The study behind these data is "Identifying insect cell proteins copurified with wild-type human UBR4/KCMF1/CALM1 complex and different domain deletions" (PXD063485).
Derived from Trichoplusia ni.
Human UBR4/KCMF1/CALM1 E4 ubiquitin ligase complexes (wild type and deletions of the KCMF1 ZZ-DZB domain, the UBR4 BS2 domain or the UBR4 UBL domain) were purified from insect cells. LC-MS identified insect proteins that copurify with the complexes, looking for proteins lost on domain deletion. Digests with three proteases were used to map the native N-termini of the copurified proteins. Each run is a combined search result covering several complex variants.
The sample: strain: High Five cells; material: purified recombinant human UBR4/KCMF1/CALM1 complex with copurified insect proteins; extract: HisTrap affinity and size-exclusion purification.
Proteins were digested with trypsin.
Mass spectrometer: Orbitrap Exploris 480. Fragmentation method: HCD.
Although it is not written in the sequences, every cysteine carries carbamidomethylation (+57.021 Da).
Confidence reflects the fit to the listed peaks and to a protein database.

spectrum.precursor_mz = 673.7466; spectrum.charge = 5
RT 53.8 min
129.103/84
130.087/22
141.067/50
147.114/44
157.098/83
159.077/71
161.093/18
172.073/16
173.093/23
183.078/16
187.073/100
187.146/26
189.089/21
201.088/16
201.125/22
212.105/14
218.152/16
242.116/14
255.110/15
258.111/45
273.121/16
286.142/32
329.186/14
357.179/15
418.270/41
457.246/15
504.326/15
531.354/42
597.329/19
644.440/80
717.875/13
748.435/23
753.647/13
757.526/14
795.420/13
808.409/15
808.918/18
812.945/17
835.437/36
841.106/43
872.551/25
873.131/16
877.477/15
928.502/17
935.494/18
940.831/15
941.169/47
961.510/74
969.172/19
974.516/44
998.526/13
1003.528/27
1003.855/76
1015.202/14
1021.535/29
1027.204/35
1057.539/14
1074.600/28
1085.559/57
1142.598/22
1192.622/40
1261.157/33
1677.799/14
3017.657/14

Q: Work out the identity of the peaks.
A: 147.114 is y1, 218.152 is y2, 418.270 is y4, 531.354 is y5, 644.440 is y6, 757.526 is y7, 872.551 is y8, 748.435 is y13(2+), 877.477 is y15(2+), 1085.559 is y19(2+), 1192.622 is y21(2+), 795.420 is y21(3+), 1261.157 is y22(2+), 841.106 is y22(3+), 940.831 is y25(3+), 974.516 is y26(3+), 1003.528 is y27(3+), 1027.204 is y28(3+), 157.098 is b2, 286.142 is b3, 357.179 is b4, 130.087 is y1-NH3, 201.125 is y2-NH3, 129.103 is a2, 329.186 is a4, 141.067 is int(AS-H2O), 159.077 is int(AS), 161.093 is int(ST-CO), 173.093 is int(EA-CO), 183.078 is int(EA-H2O), 187.073 is int(GE), 189.089 is int(ST), 201.088 is int(EA), 258.111 is int(GEA), 941.169 is y25(3+) M+1, 1003.855 is y27(3+) M+1

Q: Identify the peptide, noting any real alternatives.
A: VGEASTSVLHTIGEETEEHKETQDILLSLAK (very strong, 99%)